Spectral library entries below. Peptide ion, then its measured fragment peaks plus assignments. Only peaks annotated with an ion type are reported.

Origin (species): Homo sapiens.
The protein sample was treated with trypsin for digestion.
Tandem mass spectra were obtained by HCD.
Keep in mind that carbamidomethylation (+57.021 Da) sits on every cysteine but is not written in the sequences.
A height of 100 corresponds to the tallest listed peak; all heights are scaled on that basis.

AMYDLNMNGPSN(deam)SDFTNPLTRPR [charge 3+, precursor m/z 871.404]
```
120.081/3 immonium F
136.076/49 immonium Y
175.091/48 a2
175.119/5 y1
201.124/5 internal DL-CO
203.086/42 b2
218.097/2 internal NM-CO
228.135/6 internal LN
229.119/5 internal DL
246.092/5 internal NM
251.103/5 internal YD-CO
267.116/7 internal MY-CO
272.172/9 y2
279.098/23 internal YD
295.111/3 internal MY
343.162/4 internal DLN
366.149/5 b3
370.234/7 y6 2+
392.182/8 internal YDL
410.139/13 internal MYD
427.254/4 y7 2+
463.164/4 b4-H2O
474.201/2 internal DLNM
481.176/25 b4
506.227/4 internal YDLN
551.314/26 y9 2+
566.265/8 a5
594.259/5 b5
652.343/44 y11 2+
691.279/5 b6-NH3
708.301/4 b6
709.856/5 y12 2+
722.437/9 y6-NH3
739.459/6 y6
792.899/3 y14-H2O 2+
793.384/4 y14-NH3 2+
801.899/34 y14 2+
821.406/5 y15-H2O 2+
821.895/6 y15-NH3 2+
830.412/100 y15 2+
836.472/4 y7-NH3
839.348/7 b7
878.428/6 y16-H2O 2+
878.921/18 y16-NH3 2+
887.433/96 y16 2+
943.942/5 y17-H2O 2+
944.448/10 y17-NH3 2+
952.953/71 y17 2+
1000.966/4 y18-H2O 2+
1001.464/24 y18-NH3 2+
1009.977/96 y18 2+
1058.002/11 y19-NH3 2+
1066.519/35 y19 2+
1101.620/13 y9
1115.018/3 y20-H2O 2+
1115.517/11 y20-NH3 2+
1124.031/41 y20 2+
1197.038/7 y21-NH3 2+
1205.566/34 y21 2+
1303.685/7 y11
```
Match confidence: high, 98%

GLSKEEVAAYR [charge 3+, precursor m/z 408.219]
```
112.087/6 immonium R-NH3
136.076/25 immonium Y
143.118/100 a2
158.092/7 y1-NH3
171.113/33 b2
175.119/51 y1
240.632/4 y4 2+
321.156/11 y2-NH3
338.181/20 y2
345.178/5 internal SKE
392.190/8 y3-NH3
474.222/6 internal SKEE
480.256/58 y4
526.773/7 y9 2+
579.324/10 y5
626.312/4 b6-H2O
644.323/19 b6
708.364/13 y6
743.391/5 b7
837.410/26 y7
```
Match confidence: high, 99%